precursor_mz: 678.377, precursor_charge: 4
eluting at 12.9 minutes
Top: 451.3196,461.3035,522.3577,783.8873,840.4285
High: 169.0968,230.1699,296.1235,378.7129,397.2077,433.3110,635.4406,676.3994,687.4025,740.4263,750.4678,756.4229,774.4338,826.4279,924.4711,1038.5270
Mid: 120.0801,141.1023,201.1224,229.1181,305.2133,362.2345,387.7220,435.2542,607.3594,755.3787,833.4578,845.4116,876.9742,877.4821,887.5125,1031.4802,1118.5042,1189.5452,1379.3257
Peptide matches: unidentified

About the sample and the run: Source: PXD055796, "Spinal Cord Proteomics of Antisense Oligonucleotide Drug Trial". Taxon: Homo sapiens. The digesting enzyme was trypsin. The measurements used Orbitrap Astral as the mass spectrometer and HCD for fragmentation.